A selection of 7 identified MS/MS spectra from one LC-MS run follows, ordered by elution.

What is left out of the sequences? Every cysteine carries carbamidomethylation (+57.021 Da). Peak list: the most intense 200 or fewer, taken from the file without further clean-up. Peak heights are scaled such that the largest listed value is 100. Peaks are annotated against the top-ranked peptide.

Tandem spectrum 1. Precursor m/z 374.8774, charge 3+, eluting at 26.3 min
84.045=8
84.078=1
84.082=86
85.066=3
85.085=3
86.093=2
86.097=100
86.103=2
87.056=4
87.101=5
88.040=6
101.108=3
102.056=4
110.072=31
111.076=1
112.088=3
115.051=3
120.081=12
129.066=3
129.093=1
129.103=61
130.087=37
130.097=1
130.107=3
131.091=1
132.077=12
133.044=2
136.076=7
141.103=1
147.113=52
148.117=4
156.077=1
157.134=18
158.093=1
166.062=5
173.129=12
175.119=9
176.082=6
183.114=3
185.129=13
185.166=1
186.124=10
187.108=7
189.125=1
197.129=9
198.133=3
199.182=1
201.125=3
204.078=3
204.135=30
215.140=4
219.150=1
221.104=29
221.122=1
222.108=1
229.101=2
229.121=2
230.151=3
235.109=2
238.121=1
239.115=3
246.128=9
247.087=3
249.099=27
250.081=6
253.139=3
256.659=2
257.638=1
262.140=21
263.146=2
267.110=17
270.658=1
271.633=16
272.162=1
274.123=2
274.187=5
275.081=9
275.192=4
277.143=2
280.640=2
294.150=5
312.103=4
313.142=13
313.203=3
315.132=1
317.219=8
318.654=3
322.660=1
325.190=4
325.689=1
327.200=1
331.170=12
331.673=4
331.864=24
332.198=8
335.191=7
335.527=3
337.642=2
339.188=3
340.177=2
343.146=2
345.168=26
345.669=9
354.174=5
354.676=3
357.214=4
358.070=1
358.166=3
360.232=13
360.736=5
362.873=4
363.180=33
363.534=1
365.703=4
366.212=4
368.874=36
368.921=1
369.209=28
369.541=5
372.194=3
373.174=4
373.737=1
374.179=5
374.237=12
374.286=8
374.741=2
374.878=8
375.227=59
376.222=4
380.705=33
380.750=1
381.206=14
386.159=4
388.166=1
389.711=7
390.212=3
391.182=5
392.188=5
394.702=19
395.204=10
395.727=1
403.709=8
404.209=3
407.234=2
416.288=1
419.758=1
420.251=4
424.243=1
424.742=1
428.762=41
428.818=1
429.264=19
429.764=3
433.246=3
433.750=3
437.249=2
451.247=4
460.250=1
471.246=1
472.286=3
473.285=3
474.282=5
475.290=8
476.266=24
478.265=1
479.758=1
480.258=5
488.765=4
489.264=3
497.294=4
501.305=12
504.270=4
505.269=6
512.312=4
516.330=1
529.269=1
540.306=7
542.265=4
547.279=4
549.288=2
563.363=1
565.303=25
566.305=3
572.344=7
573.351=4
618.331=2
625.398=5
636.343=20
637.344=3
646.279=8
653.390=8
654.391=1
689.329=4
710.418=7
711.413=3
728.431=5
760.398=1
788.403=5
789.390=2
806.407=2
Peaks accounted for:
- 147.113: y1
- 204.135: y2
- 317.219: y3
- 416.288: y4
- 360.232: y6++
- 428.762: y7++
- 497.294: y8++
- 331.864: y8+++
- 267.110: b2
- 280.640: b4++
- 354.174: b5++
- 806.407: b6
- 403.709: b6++
- 460.250: b7++
- 488.765: b8++
- 129.103: y1-H2O
- 130.087: y1-NH3
- 186.124: y2-H2O
- 187.108: y2-NH3
- 420.251: y7-NH3++
- 249.099: b2-H2O
- 386.159: b3-H2O
- 542.265: b4-H2O
- 271.633: b4-H2O++
- 689.329: b5-H2O
- 345.168: b5-H2O++
- 788.403: b6-H2O
- 394.702: b6-H2O++
- 451.247: b7-H2O++
- 479.758: b8-H2O++
- 102.056: a1
- 239.115: a2
- 368.874: precursor-H2O+++
- 374.878: precursor+++
- 516.330: int RFVI
- 540.306: int HRFV
- 84.045: imm E-H2O
- 84.082: imm K-NH3
- 86.097: imm L/I
- 101.108: imm K
- 110.072: imm H
- 112.088: imm R-NH3
- 120.081: imm F
- 85.085: imm K-NH3 iso1
- 87.101: imm L/I iso1
- 111.076: imm H iso1
- 130.107: y1-H2O iso1
- 131.091: y1-NH3 iso1
- 148.117: y1 iso1
- 332.198: y8+++ iso1
- 345.669: b5-H2O++ iso1
- 354.676: b5++ iso1
- 360.736: y6++ iso1
- 369.209: precursor-H2O+++ iso1
- 369.541: precursor-H2O+++ iso2
- 395.204: b6-H2O++ iso1
- 404.209: b6++ iso1
- 429.264: y7++ iso1
- 429.764: y7++ iso2
- 489.264: b8++ iso1
Assignment: EHHRFVIGK (0.99)

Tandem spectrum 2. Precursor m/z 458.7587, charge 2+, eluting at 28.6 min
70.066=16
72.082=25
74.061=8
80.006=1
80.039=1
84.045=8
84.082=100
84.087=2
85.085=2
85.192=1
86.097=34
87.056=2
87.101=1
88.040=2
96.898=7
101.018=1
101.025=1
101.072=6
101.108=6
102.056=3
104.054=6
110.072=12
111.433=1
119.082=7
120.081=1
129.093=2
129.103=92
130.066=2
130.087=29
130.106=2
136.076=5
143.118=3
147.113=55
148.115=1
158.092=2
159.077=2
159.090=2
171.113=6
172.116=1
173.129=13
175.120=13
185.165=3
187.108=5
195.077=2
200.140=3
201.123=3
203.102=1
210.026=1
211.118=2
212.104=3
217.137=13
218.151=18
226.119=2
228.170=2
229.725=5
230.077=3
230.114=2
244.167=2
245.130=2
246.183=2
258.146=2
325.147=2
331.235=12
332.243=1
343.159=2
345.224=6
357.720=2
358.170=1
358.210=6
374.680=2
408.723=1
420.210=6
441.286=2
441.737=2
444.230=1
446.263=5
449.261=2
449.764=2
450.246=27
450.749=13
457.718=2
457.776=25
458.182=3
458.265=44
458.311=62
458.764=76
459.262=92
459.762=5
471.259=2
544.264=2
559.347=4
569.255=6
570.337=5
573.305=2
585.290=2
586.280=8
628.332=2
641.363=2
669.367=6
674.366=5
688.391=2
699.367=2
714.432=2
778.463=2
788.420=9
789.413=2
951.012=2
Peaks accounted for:
- 147.113: y1
- 218.151: y2
- 331.235: y3
- 446.263: y4
- 559.347: y5
- 674.366: y6
- 788.420: y7
- 358.170: b3
- 471.259: b4
- 586.280: b5
- 699.367: b6
- 129.103: y1-H2O
- 130.087: y1-NH3
- 200.140: y2-H2O
- 201.123: y2-NH3
- 226.119: b2-NH3
- 569.255: b5-NH3
- 101.108: a1
- 450.246: precursor-NH3++
- 84.082: imm K-NH3
- 86.097: imm L/I
- 87.056: imm N
- 88.040: imm D
- 85.085: imm K-NH3 iso1
- 87.101: imm L/I iso1
- 130.106: y1-H2O iso1
- 148.115: y1 iso1
- 450.749: precursor-NH3++ iso1
Assignment: KNDIDIAK (0.85); or KNDIDLAK (0.15)
The sequence fits with Ile and with Leu.

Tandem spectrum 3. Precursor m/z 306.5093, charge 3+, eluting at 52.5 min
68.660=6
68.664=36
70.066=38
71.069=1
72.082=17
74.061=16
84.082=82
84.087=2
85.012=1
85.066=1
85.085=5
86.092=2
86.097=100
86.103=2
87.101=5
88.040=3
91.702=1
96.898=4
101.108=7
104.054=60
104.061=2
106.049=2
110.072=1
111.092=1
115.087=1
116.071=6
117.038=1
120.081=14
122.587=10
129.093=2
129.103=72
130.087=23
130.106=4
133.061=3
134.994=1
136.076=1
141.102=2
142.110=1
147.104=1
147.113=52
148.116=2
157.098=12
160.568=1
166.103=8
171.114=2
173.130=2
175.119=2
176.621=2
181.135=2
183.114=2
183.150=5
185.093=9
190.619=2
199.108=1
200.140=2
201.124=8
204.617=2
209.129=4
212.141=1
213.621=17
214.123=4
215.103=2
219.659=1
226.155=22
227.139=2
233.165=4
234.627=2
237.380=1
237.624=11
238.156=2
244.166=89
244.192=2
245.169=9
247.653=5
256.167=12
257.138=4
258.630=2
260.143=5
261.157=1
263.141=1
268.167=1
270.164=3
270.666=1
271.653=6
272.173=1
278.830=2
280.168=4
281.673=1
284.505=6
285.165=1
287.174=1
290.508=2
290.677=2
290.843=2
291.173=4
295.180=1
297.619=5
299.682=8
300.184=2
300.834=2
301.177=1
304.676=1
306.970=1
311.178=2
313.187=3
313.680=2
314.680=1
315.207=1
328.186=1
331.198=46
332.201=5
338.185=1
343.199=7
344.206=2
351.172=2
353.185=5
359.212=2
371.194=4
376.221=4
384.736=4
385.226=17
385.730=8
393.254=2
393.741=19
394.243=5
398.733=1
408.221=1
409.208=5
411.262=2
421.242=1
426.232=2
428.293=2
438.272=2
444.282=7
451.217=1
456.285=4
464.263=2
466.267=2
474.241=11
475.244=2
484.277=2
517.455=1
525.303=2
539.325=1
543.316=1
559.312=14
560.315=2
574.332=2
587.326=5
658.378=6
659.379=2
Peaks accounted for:
- 147.113: y1
- 74.061: y1++
- 244.166: y2
- 122.587: y2++
- 331.198: y3
- 166.103: y3++
- 444.282: y4
- 559.312: y5
- 658.378: y6
- 393.741: y7++
- 260.143: b2
- 359.212: b3
- 474.241: b4
- 237.624: b4++
- 587.326: b5
- 129.103: y1-H2O
- 130.087: y1-NH3
- 226.155: y2-H2O
- 227.139: y2-NH3
- 313.187: y3-H2O
- 157.098: y3-H2O++
- 384.736: y7-H2O++
- 385.226: y7-NH3++
- 300.834: precursor-NH3+++
- 173.130: int LS-CO
- 183.114: int LS-H2O
- 185.093: int SP
- 201.124: int LS
- 215.103: int VD
- 328.186: int VDL
- 343.199: int KVD
- 456.285: int KVDL
- 70.066: imm P
- 72.082: imm V
- 84.082: imm K-NH3
- 86.097: imm L/I
- 88.040: imm D
- 101.108: imm K
- 104.054: imm M
- 71.069: imm P iso1
- 87.101: imm L/I iso1
- 130.106: y1-H2O iso1
- 148.116: y1 iso1
- 245.169: y2 iso1
- 332.201: y3 iso1
- 385.730: y7-NH3++ iso1
- 394.243: y7++ iso1
- 475.244: b4 iso1
- 560.315: y5 iso1
- 659.379: y6 iso1
Assignment: MKVDLSPK (0.99)

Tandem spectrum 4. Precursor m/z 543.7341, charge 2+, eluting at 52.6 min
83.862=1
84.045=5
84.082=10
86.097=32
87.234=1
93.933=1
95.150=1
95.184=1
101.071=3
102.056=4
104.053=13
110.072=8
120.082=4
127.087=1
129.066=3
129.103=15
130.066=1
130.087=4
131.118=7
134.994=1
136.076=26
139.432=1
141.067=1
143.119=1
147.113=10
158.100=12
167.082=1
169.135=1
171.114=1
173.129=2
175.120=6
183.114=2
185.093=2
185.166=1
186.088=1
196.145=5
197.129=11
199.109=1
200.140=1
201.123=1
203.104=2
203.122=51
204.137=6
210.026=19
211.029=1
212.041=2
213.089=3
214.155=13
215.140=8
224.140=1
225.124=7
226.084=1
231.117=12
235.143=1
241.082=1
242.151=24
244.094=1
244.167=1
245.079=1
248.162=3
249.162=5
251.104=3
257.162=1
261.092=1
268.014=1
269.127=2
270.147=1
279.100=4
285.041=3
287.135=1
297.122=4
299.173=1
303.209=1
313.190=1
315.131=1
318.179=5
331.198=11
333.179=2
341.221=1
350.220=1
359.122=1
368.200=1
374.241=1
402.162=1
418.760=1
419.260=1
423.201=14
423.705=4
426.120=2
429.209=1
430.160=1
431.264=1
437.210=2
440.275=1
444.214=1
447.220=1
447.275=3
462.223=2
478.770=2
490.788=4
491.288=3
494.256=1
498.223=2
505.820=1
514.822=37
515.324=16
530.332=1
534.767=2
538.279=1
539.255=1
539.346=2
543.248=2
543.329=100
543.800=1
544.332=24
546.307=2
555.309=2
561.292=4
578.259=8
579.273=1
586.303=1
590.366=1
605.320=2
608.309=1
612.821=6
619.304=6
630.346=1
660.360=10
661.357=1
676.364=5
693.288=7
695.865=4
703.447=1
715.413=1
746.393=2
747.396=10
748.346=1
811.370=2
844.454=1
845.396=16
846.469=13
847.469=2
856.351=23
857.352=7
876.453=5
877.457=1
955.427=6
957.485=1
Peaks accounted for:
- 147.113: y1
- 204.137: y2
- 318.179: y3
- 447.220: y4
- 578.259: y5
- 693.288: y6
- 856.351: y7
- 955.427: y8
- 231.117: b2
- 129.103: y1-H2O
- 130.087: y1-NH3
- 429.209: y4-H2O
- 203.122: a2
- 84.045: imm E-H2O
- 84.082: imm K-NH3
- 102.056: imm E
- 104.053: imm M
- 136.076: imm Y
- 857.352: y7 iso1
Assignment: MVYDMENGK (0.99)

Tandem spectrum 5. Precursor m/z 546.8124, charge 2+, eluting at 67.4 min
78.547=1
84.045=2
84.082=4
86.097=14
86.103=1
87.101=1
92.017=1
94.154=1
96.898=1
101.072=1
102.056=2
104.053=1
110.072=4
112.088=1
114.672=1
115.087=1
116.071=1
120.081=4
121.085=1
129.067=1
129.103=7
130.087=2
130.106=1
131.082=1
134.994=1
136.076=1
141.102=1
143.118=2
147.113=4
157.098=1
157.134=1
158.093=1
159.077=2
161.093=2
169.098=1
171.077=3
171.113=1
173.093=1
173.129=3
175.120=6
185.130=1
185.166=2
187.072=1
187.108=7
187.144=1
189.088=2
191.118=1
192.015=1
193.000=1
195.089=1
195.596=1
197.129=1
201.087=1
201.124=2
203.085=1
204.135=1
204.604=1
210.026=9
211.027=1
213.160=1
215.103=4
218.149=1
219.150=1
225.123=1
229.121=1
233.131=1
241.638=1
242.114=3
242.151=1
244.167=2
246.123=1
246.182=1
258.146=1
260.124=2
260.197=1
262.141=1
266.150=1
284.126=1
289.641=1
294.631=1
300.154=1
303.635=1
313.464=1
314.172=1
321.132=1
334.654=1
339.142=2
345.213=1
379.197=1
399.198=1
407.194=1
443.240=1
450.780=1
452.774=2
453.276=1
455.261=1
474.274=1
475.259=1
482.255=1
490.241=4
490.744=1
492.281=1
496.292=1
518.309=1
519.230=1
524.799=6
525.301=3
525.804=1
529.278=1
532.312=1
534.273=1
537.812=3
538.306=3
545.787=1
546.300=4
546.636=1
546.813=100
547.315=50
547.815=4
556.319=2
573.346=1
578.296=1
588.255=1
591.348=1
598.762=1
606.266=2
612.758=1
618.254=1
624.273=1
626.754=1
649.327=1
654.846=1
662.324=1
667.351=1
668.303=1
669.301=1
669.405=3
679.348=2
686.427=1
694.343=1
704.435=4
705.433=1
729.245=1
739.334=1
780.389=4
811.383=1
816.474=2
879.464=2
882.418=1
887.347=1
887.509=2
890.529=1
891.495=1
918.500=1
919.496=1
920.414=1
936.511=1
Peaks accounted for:
- 175.120: y1
- 573.346: y4
- 686.427: y5
- 452.774: y7++
- 496.292: y8++
- 189.088: b2
- 260.124: b3
- 407.194: b4
- 918.500: b8
- 158.093: y1-NH3
- 443.240: y3-NH3
- 556.319: y4-NH3
- 669.405: y5-NH3
- 816.474: y6-NH3
- 887.509: y7-NH3
- 171.077: b2-H2O
- 242.114: b3-H2O
- 161.093: a2
- 379.197: a4
- 537.812: precursor-H2O++
- 538.306: precursor-NH3++
- 546.813: precursor++
- 84.045: imm E-H2O
- 86.097: imm L/I
- 102.056: imm E
- 112.088: imm R-NH3
- 120.081: imm F
- 87.101: imm L/I iso1
- 121.085: imm F iso1
- 453.276: y7++ iso1
- 547.315: precursor++ iso1
- 547.815: precursor++ iso2
- 919.496: b8 iso1
Assignment: TSAFILRER (0.98)
Further peaks fit a co-eluting peptide: DVVTTTMAGAK [z=2] - y1 147.113, b2 215.103, y2 218.149, b3 314.172, y6 578.296, y7 679.348, y8 780.389, y9 879.464

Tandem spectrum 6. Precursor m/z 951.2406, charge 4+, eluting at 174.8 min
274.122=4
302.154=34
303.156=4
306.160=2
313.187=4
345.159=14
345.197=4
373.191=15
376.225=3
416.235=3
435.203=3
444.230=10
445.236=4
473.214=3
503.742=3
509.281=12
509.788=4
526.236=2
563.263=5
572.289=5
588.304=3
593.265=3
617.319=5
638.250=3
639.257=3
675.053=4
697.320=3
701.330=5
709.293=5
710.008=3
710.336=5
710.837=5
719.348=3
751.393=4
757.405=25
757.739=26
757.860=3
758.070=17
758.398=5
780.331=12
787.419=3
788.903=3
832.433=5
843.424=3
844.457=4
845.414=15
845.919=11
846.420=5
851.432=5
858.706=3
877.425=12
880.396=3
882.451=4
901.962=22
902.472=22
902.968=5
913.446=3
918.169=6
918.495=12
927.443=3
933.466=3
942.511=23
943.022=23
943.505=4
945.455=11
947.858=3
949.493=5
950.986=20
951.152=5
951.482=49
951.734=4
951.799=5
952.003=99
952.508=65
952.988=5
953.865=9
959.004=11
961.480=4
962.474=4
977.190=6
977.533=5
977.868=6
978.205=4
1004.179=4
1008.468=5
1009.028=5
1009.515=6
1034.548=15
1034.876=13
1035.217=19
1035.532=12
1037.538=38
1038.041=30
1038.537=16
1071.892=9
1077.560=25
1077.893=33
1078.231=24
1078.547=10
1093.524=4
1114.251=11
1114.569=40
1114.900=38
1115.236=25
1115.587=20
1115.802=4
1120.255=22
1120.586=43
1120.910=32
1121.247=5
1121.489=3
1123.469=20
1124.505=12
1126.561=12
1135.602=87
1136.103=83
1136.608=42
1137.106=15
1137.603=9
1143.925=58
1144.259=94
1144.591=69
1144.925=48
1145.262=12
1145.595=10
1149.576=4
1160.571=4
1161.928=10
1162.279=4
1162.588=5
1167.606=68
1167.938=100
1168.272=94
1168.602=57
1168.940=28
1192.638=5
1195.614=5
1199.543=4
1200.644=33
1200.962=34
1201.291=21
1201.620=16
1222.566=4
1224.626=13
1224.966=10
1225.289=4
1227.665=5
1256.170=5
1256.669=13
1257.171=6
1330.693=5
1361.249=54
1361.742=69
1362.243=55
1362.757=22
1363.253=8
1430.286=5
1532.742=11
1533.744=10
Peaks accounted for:
- 509.281: y9++
- 617.319: y11++
- 845.414: y15++
- 901.962: y16++
- 1009.028: y18++
- 1037.538: y19++
- 1135.602: y21++
- 757.405: y21+++
- 1227.665: y23++
- 1256.170: y24++
- 1361.249: y26++
- 977.190: y28+++
- 1034.548: y30+++
- 1077.560: y31+++
- 1120.255: y32+++
- 1143.925: y33+++
- 1167.606: y34+++
- 302.154: b3
- 373.191: b4
- 444.230: b5
- 572.289: b6
- 701.330: b7
- 710.336: b15++
- 1532.742: b16
- 949.493: y17-H2O++
- 1078.547: y20-NH3++
- 1162.588: b24-NH3++
- 345.197: a4
- 416.235: a5
- 313.187: int AVAA
- 303.156: b3 iso1
- 445.236: b5 iso1
- 509.788: y9++ iso1
- 710.837: b15++ iso1
- 757.739: y21+++ iso1
- 758.070: y21+++ iso2
- 845.919: y15++ iso1
- 846.420: y15++ iso2
- 977.533: y28+++ iso1
- 977.868: y28+++ iso2
- 978.205: y28+++ iso3
- 1034.876: y30+++ iso1
- 1035.217: y30+++ iso2
- 1038.041: y19++ iso1
- 1038.537: y19++ iso2
- 1077.893: y31+++ iso1
- 1078.231: y31+++ iso2
- 1120.586: y32+++ iso1
- 1136.103: y21++ iso1
- 1136.608: y21++ iso2
- 1137.106: y21++ iso3
- 1144.259: y33+++ iso1
- 1144.591: y33+++ iso2
- 1144.925: y33+++ iso3
- 1167.938: y34+++ iso1
- 1168.272: y34+++ iso2
- 1168.602: y34+++ iso3
- 1256.669: y24++ iso1
- 1257.171: y24++ iso2
- 1361.742: y26++ iso1
- 1362.243: y26++ iso2
- 1533.744: b16 iso1
Assignment: MAVAAQEGDAHPLGALPVGTLINNVESEPGRGAQYIR (0.99)

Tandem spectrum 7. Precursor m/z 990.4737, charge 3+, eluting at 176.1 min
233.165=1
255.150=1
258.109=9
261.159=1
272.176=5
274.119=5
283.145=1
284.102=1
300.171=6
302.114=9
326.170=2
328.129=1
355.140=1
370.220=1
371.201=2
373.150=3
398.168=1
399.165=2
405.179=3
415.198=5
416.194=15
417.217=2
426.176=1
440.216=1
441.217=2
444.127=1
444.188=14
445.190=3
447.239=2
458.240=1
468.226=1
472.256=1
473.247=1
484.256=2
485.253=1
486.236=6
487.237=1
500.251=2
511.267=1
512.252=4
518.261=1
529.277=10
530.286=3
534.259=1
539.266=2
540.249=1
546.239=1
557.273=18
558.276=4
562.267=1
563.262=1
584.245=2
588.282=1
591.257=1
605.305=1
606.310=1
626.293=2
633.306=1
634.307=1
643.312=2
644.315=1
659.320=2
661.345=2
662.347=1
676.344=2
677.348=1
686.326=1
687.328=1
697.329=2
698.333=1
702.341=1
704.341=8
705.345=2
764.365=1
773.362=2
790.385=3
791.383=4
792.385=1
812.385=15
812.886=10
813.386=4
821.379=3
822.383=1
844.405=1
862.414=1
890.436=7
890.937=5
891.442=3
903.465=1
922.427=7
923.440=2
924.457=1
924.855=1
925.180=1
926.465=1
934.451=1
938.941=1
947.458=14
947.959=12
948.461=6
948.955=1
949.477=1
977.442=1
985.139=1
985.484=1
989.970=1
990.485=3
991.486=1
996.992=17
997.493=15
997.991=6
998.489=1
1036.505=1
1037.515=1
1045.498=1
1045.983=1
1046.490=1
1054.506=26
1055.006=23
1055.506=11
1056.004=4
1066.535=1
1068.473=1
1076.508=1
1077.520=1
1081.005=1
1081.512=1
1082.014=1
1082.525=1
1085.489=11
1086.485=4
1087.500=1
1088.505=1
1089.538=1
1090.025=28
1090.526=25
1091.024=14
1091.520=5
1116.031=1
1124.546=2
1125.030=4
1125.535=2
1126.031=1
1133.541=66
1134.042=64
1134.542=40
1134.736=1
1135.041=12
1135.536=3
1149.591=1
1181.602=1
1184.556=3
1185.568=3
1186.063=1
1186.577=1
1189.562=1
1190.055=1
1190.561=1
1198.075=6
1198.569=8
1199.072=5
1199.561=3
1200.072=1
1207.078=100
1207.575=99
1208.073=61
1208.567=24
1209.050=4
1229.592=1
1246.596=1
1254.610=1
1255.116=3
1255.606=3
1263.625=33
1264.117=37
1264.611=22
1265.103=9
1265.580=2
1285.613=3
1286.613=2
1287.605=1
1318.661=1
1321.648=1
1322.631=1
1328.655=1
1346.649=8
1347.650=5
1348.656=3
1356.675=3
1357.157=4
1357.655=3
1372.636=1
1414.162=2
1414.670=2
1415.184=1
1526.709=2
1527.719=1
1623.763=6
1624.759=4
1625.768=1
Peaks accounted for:
- 417.217: y3
- 661.345: y5
- 821.379: y6
- 922.427: y7
- 1085.489: y8
- 1184.556: y9
- 1285.613: y10
- 643.312: y10++
- 1372.636: y11
- 1526.709: y13
- 1623.763: y14
- 812.385: y14++
- 890.436: y15++
- 947.458: y16++
- 996.992: y17++
- 1054.506: y18++
- 1090.025: y19++
- 1133.541: y20++
- 1207.078: y21++
- 1263.625: y22++
- 1414.162: y24++
- 258.109: b3
- 444.188: b4
- 557.273: b5
- 704.341: b6
- 862.414: b8
- 977.442: b9
- 1076.508: b10
- 1346.649: b12
- 938.941: y16-NH3++
- 1045.498: y18-H2O++
- 1045.983: y18-NH3++
- 1125.030: y20-NH3++
- 1198.075: y21-H2O++
- 1254.610: y22-H2O++
- 426.176: b4-H2O
- 539.266: b5-H2O
- 686.326: b6-H2O
- 773.362: b7-H2O
- 844.405: b8-H2O
- 790.385: b15-H2O++
- 934.451: b18-NH3++
- 416.194: a4
- 529.277: a5
- 676.344: a6
- 1318.661: a12
- 233.165: int LF-CO
- 261.159: int LF
- 272.176: int WL-CO
- 274.119: int DW-CO
- 300.171: int WL
- 302.114: int DW
- 370.220: int VNR
- 373.150: int ADW
- 415.198: int DWL
- 440.216: int PPGST
- 447.239: int WLF
- 486.236: int ADWL
- 487.237: int MLNQ
- 562.267: int DWLF
- 445.190: b4 iso1
- 558.276: b5 iso1
- 662.347: y5 iso1
- 677.348: a6 iso1
- 687.328: b6-H2O iso1
- 705.345: b6 iso1
- 812.886: y14++ iso1
- 813.386: y14++ iso2
- 822.383: y6 iso1
- 890.937: y15++ iso1
- 891.442: y15++ iso2
- 947.959: y16++ iso1
- 948.461: y16++ iso2
- 948.955: y16++ iso3
- 997.493: y17++ iso1
- 997.991: y17++ iso2
- 998.489: y17++ iso3
- 1046.490: y18-NH3++ iso1
- 1055.006: y18++ iso1
- 1055.506: y18++ iso2
- 1056.004: y18++ iso3
- 1077.520: b10 iso1
- 1086.485: y8 iso1
- 1090.526: y19++ iso1
- 1091.024: y19++ iso2
- 1091.520: y19++ iso3
- 1125.535: y20-NH3++ iso1
- 1126.031: y20-NH3++ iso2
- 1134.042: y20++ iso1
- 1134.542: y20++ iso2
- 1135.041: y20++ iso3
- 1185.568: y9 iso1
- 1186.577: y9 iso2
- 1198.569: y21-H2O++ iso1
- 1199.072: y21-H2O++ iso2
- 1207.575: y21++ iso1
- 1208.073: y21++ iso2
- 1208.567: y21++ iso3
- 1255.116: y22-H2O++ iso1
- 1264.117: y22++ iso1
- 1264.611: y22++ iso2
- 1265.103: y22++ iso3
- 1286.613: y10 iso1
- 1347.650: b12 iso1
- 1348.656: b12 iso2
- 1414.670: y24++ iso1
- 1527.719: y13 iso1
- 1624.759: y14 iso1
- 1625.768: y14 iso2
Assignment: AADWLFSADVNRPPGSTVYTCMLNQR (0.99)

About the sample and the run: Sample organism: Mus musculus. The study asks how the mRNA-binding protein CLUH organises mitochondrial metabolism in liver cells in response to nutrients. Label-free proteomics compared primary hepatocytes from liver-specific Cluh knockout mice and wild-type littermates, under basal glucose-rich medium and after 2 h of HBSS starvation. The sample: material: primary hepatocytes; genotype: liver-specific Cluh knockout. The digesting enzyme was trypsin. Instrument = Q Exactive; fragmentation = HCD.